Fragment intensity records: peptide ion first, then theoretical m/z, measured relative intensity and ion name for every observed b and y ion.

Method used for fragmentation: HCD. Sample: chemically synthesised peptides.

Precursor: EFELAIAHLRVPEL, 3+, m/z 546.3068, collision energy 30
	132.102,24 (y1)
	277.118,10 (b2)
	358.197,23 (y3)
	432.259,39 (y7²⁺)
	467.777,37 (y8²⁺)
	524.319,45 (y9²⁺)
	559.838,100 (y10²⁺)
	613.367,21 (y5)
	616.380,74 (y11²⁺)
	680.901,68 (y12²⁺)
	726.451,30 (y6)
	754.435,6 (y13²⁺)
	863.510,24 (y7)
	934.547,31 (y8)

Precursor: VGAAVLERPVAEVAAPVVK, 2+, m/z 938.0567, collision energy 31
	147.113,16 (y1)
	157.097,3 (b2)
	228.134,4 (b3)
	246.181,32 (y2)
	299.171,10 (b4)
	345.250,2 (y3)
	398.240,8 (b5)
	442.302,61 (y4)
	511.324,3 (b6)
	513.340,12 (y5)
	584.377,5 (y6)
	596.838,37 (b12²⁺)
	646.372,29 (b13²⁺)
	681.891,26 (b14²⁺)
	683.445,4 (y7)
	717.409,16 (b15²⁺)
	765.936,2 (b16²⁺)
	796.468,8 (b8)
	1063.626,5 (b11)
	1079.646,5 (y11)
	1192.668,20 (b12)
	1235.747,4 (y12)
	1291.737,12 (b13)
	1362.774,27 (b14)
	1433.811,100 (b15)
	1477.874,4 (y14)
	1629.932,15 (b17)
	1729.001,9 (b18)

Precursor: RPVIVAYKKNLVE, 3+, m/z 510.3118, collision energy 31
	148.060,50 (y1)
	247.129,20 (y2)
	254.161,3 (b2)
	283.195,11 (b5²⁺)
	318.713,12 (b6²⁺)
	353.230,35 (b3)
	365.727,5 (y6²⁺)
	447.258,8 (y7²⁺)
	466.314,100 (b4)
	474.256,3 (y4)
	482.777,6 (y8²⁺)
	528.340,8 (b9²⁺)
	532.311,4 (y9²⁺)
	565.382,49 (b5)
	585.361,16 (b10²⁺)
	602.351,13 (y5)
	636.419,40 (b6)
	641.903,67 (b11²⁺)
	691.438,43 (b12²⁺)
	730.446,12 (y6)
	799.482,15 (b7)
	893.509,8 (y7)
	927.577,5 (b8)
	964.546,9 (y8)
	1063.615,2 (y9)

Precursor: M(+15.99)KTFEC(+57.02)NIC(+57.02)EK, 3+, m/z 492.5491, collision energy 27
	147.113,13 (y1)
	275.139,5 (y4²⁺)
	276.138,6 (b2)
	276.155,7 (y2)
	327.152,10 (b5²⁺)
	332.160,2 (y5²⁺)
	377.185,6 (b3)
	407.167,7 (b6²⁺)
	412.175,14 (y6²⁺)
	436.186,100 (y3)
	464.189,4 (b7²⁺)
	520.731,3 (b8²⁺)
	524.254,13 (b4)
	549.270,53 (y4)
	653.296,19 (b5)
	663.313,53 (y5)
	664.802,6 (y10²⁺)
	813.327,7 (b6)
	823.344,27 (y6)
	927.370,11 (b7)
	952.386,3 (y7)

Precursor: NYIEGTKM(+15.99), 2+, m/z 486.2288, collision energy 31
	166.053,16 (y1)
	278.114,68 (b2)
	294.148,38 (y2)
	391.198,31 (b3)
	395.196,13 (y3)
	452.217,56 (y4)
	581.260,74 (y5)
	694.344,100 (y6)
	857.407,4 (y7)

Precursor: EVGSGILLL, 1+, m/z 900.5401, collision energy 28
	229.118,3 (b2)
	245.186,11 (y2)
	286.140,3 (b3)
	358.270,8 (y3)
	373.172,6 (b4)
	430.193,27 (b5)
	471.354,3 (y4)
	528.376,1 (y5)
	543.277,97 (b6)
	615.408,1 (y6)
	656.361,100 (b7)
	672.429,9 (y7)
	769.445,47 (b8)

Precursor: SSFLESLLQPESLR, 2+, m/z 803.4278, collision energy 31
	175.071,2 (b2)
	175.119,7 (y1)
	288.203,4 (y2)
	322.140,23 (b3)
	375.235,9 (y3)
	435.224,9 (b4)
	564.266,5 (b5)
	601.330,100 (y5)
	651.298,5 (b6)
	729.389,52 (y6)
	764.383,4 (b7)
	842.473,64 (y7)
	877.467,2 (b8)
	955.557,21 (y8)
	1042.589,57 (y9)
	1171.632,40 (y10)
	1284.716,11 (y11)
	1431.784,1 (y12)

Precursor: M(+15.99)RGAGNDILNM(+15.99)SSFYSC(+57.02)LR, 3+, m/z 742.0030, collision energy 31
	175.119,14 (y1)
	288.203,5 (y2)
	302.137,2 (b6²⁺)
	349.668,1 (y5²⁺)
	359.650,32 (b7²⁺)
	416.193,10 (b8²⁺)
	432.202,4 (b4)
	448.234,9 (y3)
	472.735,6 (b9²⁺)
	489.224,2 (b5)
	529.756,8 (b10²⁺)
	535.266,39 (y4)
	583.752,2 (y9²⁺)
	603.267,24 (b6)
	640.774,4 (y10²⁺)
	646.790,2 (b12²⁺)
	698.329,49 (y5)
	718.294,100 (b7)
	831.378,59 (b8)
	845.397,39 (y6)
	932.429,47 (y7)
	944.462,28 (b9)
	1019.461,53 (y8)
	1058.505,10 (b10)
	1166.497,10 (y9)
	1205.540,1 (b11)
	1280.540,15 (y10)
	1393.624,4 (y11)

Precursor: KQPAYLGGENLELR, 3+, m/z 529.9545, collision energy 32
	175.119,23 (y1)
	257.161,10 (b2)
	265.668,3 (y4²⁺)
	288.203,53 (y2)
	294.661,1 (b5²⁺)
	322.690,2 (y5²⁺)
	351.203,5 (b6²⁺)
	354.214,2 (b3)
	379.713,5 (b7²⁺)
	387.211,1 (y6²⁺)
	408.224,7 (b8²⁺)
	415.722,1 (y7²⁺)
	417.246,72 (y3)
	425.251,26 (b4)
	500.775,3 (y9²⁺)
	529.767,1 (b10²⁺)
	586.309,1 (b11²⁺)
	588.314,100 (b5)
	644.373,72 (y5)
	666.351,3 (y12²⁺)
	701.398,12 (b6)
	758.420,7 (b7)
	773.415,13 (y6)
	815.441,12 (b8)
	830.437,27 (y7)
	887.458,88 (y8)
	944.484,6 (b9)
	1000.542,7 (y9)
	1058.526,5 (b10)
	1163.605,2 (y10)

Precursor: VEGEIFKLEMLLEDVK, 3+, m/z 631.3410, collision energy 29
	147.113,7 (y1)
	229.118,34 (b2)
	246.181,19 (y2)
	286.140,4 (b3)
	361.208,4 (y3)
	415.182,4 (b4)
	490.251,7 (y4)
	603.335,15 (y5)
	609.344,6 (y10²⁺)
	675.335,3 (b6)
	682.878,12 (y11²⁺)
	716.419,12 (y6)
	739.420,13 (y12²⁺)
	803.942,4 (y13²⁺)
	832.452,100 (y14²⁺)
	847.459,12 (y7)
	896.974,38 (y15²⁺)
	976.502,12 (y8)
	1045.556,3 (b9)
	1089.586,18 (y9)
	1176.597,3 (b10)
	1217.681,5 (y10)
	1364.749,4 (y11)